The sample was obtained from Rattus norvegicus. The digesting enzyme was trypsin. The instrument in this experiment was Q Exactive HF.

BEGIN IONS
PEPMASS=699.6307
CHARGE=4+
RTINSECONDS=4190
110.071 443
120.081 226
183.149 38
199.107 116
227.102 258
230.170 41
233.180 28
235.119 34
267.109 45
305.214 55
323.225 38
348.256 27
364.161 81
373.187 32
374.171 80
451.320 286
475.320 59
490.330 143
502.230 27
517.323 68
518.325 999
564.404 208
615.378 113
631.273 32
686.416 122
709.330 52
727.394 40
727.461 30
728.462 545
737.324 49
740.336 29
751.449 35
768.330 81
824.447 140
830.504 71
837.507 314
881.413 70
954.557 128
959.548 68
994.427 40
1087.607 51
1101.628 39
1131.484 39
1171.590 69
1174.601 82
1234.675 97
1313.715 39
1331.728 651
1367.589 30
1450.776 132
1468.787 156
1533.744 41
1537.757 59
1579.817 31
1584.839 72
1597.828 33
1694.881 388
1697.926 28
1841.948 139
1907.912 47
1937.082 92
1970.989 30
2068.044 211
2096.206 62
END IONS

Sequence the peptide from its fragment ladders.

The precursor's neutral mass is 2794.494 Da, given m/z 699.6307 and charge 4+.

y series | from C-terminus | start H2O + H+ (19.018):
y1 451.320: +432.302 = K(+304.21)
y2 564.404: +113.084 = L/I
y4 830.504: +266.100 = a gap (could be E + H, in either order)
y5 959.548: +129.044 = E
y6 1087.607: +128.059 = Q
y7 1234.675: +147.068 = F
y8 1331.728: +97.053 = P
y9 1468.787: +137.059 = H
y10 1597.828: +129.041 = E
y11 1694.881: +97.053 = P
y12 1841.948: +147.067 = F
y13 1970.989: +129.041 = E
y14 2068.044: +97.055 = P
From the last y ion to the whole peptide (MH+): 727.46 = a stretch of undetermined residues

The b-ion series, read from the N-terminus, with a start of 1.007 (one proton):
b2 518.325: +517.318 = a gap (could be G + R, or N + V, after taking off the terminal +304.21, in either order)
b3 615.378: +97.053 = P
b4 728.462: +113.084 = L/I
b6 954.557: +226.095 = a gap (could be E + P, in either order)
b7 1101.628: +147.071 = F

Sequence with mass gaps: [517.318 Da]PLPEFPEHPFQE[266.100 Da]LK[TMTpro]. L = Leu or Ile.

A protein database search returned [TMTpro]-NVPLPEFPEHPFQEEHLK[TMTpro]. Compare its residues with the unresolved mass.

517.318: [TMTpro]-NV, 517.318 by calculation
266.100: EH, 266.102 by calculation
The peptide's calculated mass is 2794.494 Da.

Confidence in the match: almost certain
Annotated peaks: 451.320 -> y1; 564.404 -> y2; 830.504 -> y4; 959.548 -> y5; 1087.607 -> y6; 1234.675 -> y7; 1331.728 -> y8; 1468.787 -> y9; 1597.828 -> y10; 1694.881 -> y11; 1841.948 -> y12; 1970.989 -> y13; 2068.044 -> y14; 518.325 -> b2; 615.378 -> b3; 728.462 -> b4; 954.557 -> b6; 1101.628 -> b7; 1313.715 -> y8-H2O; 1450.776 -> y9-H2O; 1579.817 -> y10-H2O; 490.330 -> a2; 199.107 -> internal-PE-CO; 227.102 -> internal-PE; 235.119 -> internal-HP; 267.109 -> internal-EH; 364.161 -> internal-PEH; 373.187 -> internal-PFQ; 374.171 -> internal-PEF; 502.230 -> internal-PFQE; 631.273 -> internal-PFQEE; 737.324 -> internal-PEFPEH; 768.330 -> internal-PFQEEH; 110.071 -> imm. H; 120.081 -> imm. F; 305.214 -> cleaved tag